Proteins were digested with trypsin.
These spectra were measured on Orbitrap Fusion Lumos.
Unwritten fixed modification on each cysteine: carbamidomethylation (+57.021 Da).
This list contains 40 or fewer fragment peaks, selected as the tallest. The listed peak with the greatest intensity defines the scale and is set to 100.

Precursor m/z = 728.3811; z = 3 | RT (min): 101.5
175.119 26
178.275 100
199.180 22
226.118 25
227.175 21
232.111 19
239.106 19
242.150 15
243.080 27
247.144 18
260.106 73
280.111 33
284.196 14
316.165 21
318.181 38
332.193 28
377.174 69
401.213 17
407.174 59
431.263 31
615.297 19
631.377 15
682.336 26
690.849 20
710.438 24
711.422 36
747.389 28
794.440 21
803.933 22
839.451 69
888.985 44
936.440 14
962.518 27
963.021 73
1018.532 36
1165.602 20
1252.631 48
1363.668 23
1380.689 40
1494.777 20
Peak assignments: 199.18 int(LI-CO), 227.18 int(LI), 232.11 a2, 242.15 int(IQ), 247.14 int(FV), 260.11 b2, 284.20 int(VAL), 318.18 int(FVA), 332.19 y3, 407.17 b3, 431.26 y4, 631.38 y6, 682.34 y12-NH3 2+, 690.85 y12 2+, 747.39 y13 2+, 794.44 y7, 803.93 y14 2+, 839.45 y15 2+, 888.99 y16 2+, 962.52 y17 2+, 1018.53 b9, 1165.60 b10, 1252.63 b11, 1363.67 y12-NH3, 1380.69 y12
Ranked matches: {"VCFVALIQSFSHYSIVGQK": "99%"}
PTMs: only the fixed ones
Chemical formula: C101H155N25O27S
Theoretical neutral mass: 2182.1245 Da
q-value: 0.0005
Precursor neutral mass: 2182.121 Da
Order taken from the database: V1-C2, Q8-S9, S14-I15, G17-K19